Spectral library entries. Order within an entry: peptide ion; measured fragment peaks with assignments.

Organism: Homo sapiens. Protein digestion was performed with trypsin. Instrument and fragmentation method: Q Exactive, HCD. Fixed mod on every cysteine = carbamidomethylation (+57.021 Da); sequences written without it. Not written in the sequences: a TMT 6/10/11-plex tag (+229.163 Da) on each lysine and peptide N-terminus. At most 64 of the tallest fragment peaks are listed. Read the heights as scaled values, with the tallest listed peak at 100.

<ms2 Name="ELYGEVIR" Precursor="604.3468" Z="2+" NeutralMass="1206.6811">
<mass_to_charge>120.081 136.076 156.113 157.108 158.092 173.149 175.119 176.160 185.165 186.152 187.071 188.159 213.160 221.092 229.118 230.170 248.181 249.160 271.176 277.154 286.139 288.203 331.218 343.254 350.134 358.228 359.212 365.238 370.244 376.275 387.271 393.234 433.295 444.302 445.259 449.203 463.218 472.297 477.322 487.310 562.286 573.336 602.370 607.368 621.342 635.359 636.315 692.382 719.377 736.399 793.428 821.424 821.502 849.484 892.496 919.492 920.492 978.525 1032.538 1035.546 1049.564 1050.562 1052.573 1053.570</mass_to_charge>
<RelativeIntensity>10 21 9 2 15 6 72 2 3 7 9 6 3 2 2 85 35 2 17 6 3 10 20 6 11 2 42 3 6 23 22 3 2 10 2 3 2 26 3 2 3 10 11 2 3 20 2 29 2 16 20 100 3 28 7 2 31 9 5 6 30 50 31 52</RelativeIntensity>
<ion>"" "Imm-Y" "" "y1-H2O+" "y1-NH3+" "" "y1+" "" "VI-CO internal" "" "GE internal" "" "VI internal" "YG internal" "EV internal" "intact tag" "" "LY-CO internal" "y2-NH3+" "LY internal" "GEV internal" "y2+" "a1+" "" "YGE internal" "" "b1+" "" "y3-NH3+" "" "y3+" "" "" "a2+" "" "YGEV internal" "LYGE internal" "b2+" "" "" "" "y5+" "" "a3+" "" "b3+" "" "b4+" "y6-NH3+" "y6+" "a5+" "b5+" "" "y7+" "a6+" "" "b6+" "" "" "" "" "" "" ""</ion>
</ms2>
Reliability: firm, 99%